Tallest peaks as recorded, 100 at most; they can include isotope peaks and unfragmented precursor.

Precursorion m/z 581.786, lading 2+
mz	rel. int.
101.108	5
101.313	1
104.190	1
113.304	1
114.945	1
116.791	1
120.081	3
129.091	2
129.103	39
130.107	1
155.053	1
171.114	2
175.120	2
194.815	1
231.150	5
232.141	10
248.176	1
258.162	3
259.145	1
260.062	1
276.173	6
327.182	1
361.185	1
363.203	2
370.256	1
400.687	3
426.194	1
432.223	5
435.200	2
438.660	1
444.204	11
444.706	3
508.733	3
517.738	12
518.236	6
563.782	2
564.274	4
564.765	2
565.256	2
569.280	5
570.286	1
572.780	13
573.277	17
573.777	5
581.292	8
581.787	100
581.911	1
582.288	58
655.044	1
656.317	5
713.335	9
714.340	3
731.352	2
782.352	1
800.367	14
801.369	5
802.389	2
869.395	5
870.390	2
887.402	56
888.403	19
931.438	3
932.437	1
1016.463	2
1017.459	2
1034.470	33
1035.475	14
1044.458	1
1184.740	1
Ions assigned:
m/z 175.120: y1 +R
m/z 232.141: y2 +G
m/z 361.185: y3 +E
m/z 432.223: y4 +A
m/z 569.280: y5 +H
m/z 656.317: y6 +S
m/z 713.335: y7 +G
m/z 800.367: y8 +S
m/z 400.687: y8^2
m/z 887.402: y9 +S
m/z 444.204: y9^2
m/z 1034.470: y10 +F
m/z 517.738: y10^2
m/z 276.173: b2 +KF
m/z 363.203: b3 +S
m/z 731.352: b7
m/z 802.389: b8 +A
m/z 931.438: b9 +E
m/z 782.352: y8-H2O
m/z 869.395: y9-H2O
m/z 435.200: y9-H2O^2
m/z 1016.463: y10-H2O
m/z 508.733: y10-H2O^2
m/z 258.162: b2-H2O
m/z 259.145: b2-NH3
m/z 101.108: a1
m/z 248.176: a2
m/z 572.780: precursor-H2O^2
m/z 573.277: precursor-NH3^2
m/z 581.787: precursor^2
m/z 120.081: immonium F
m/z 444.706: y9^2+i
m/z 518.236: y10^2+i
m/z 570.286: y5+i
m/z 573.777: precursor-NH3^2+i
m/z 582.288: precursor^2+i
m/z 714.340: y7+i
m/z 801.369: y8+i
m/z 888.403: y9+i
m/z 932.437: b9+i
m/z 1017.459: y10-H2O+i
m/z 1035.475: y10+i
Peptide: KFSSGSHAEGR
Chance of being right: 99%
Modifications: none
Molecular formula: C48H75N17O17
Intensity explained: 84%
Protein match: Adenylyl-sulfate reductase subunit alpha (aprA, A0A4P6HRV0)
Peptide ends: one end was not made by the enzyme
Residues the ladder does not order: none

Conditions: Conditions of this sample: material: cells; genotype: wild type; treatment: electron donor: methanol; dose: 20 mM; medium: sulfate basal medium with cobalt and vitamin B12; time: mid-exponential phase. The proteins were cleaved with trypsin. Recorded with HCD fragmentation (instrument: Orbitrap Exploris 480).